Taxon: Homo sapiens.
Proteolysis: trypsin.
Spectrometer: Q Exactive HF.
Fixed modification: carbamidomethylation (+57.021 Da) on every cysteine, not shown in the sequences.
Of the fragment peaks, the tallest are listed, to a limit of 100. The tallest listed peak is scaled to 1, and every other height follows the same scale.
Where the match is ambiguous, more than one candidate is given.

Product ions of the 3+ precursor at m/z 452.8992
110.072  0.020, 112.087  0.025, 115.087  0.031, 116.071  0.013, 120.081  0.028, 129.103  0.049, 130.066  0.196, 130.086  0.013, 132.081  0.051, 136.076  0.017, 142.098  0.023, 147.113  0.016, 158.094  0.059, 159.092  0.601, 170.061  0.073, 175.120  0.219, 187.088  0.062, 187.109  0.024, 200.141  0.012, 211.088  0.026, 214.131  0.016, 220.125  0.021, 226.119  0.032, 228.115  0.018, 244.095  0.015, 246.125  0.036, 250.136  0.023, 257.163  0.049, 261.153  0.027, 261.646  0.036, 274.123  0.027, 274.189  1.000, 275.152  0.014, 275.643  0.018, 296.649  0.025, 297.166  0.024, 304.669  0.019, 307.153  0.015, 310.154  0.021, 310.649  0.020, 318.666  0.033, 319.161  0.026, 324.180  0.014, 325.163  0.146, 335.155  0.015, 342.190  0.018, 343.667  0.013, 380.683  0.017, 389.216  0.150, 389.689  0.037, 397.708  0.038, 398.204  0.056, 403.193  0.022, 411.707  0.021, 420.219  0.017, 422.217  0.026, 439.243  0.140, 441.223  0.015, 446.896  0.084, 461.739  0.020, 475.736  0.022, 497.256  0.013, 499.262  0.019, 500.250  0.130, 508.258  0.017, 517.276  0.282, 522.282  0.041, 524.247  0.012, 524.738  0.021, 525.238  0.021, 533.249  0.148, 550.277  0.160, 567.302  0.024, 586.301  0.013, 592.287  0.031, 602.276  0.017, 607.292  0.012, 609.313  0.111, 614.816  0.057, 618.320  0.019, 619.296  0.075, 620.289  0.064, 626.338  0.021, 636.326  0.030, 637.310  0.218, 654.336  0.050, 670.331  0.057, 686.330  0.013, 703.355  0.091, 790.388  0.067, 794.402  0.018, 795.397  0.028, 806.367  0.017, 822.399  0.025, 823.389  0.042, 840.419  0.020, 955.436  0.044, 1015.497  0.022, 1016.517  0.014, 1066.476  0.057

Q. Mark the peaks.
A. 112.087 (immonium R-NH3), 158.094 (a2), 159.092 (immonium W), 175.120 (y1), 214.131 (int GR), 220.125 (b4 2+), 226.119 (int PQ), 244.095 (int QD), 250.136 (y4-H2O 2+), 257.163 (y2-NH3), 274.189 (y2), 275.152 (b5-H2O 2+), 275.643 (b5-NH3 2+), 318.666 (b6-H2O 2+), 319.161 (b6-NH3 2+), 324.180 (b3-H2O), 325.163 (b3-NH3), 342.190 (b3), 343.667 (y5-NH3 2+), 389.216 (y3), 411.707 (b7-H2O 2+), 422.217 (b4-NH3), 439.243 (b4), 446.896 (parent-H2O 3+), 475.736 (b8-H2O 2+), 499.262 (y4-H2O), 500.250 (y4-NH3), 508.258 (y8 2+), 517.276 (y4), 533.249 (b9-H2O 2+), 550.277 (b5-NH3), 567.302 (b5), 586.301 (y9 2+), 614.816 (y10 2+), 626.338 (a6), 636.326 (b6-H2O), 637.310 (b6-NH3), 654.336 (b6), 686.330 (y5-NH3), 703.355 (y5), 790.388 (y6), 822.399 (b7-H2O), 823.389 (b7-NH3), 840.419 (b7), 1015.497 (y8), 1066.476 (b9-NH3)

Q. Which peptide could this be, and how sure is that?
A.
- QGRPQSWQDVR (0.99)

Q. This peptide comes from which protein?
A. Laminin subunit beta-3 (LAMB3, Q13751), residues 162 to 172.

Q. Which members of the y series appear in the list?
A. y1, y2, y3, y4, y5, y6, y8, y9 and y10.

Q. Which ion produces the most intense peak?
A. The peak at m/z 274.189 is assigned to y2, which represents the last 2 residues (VR), charge 1+.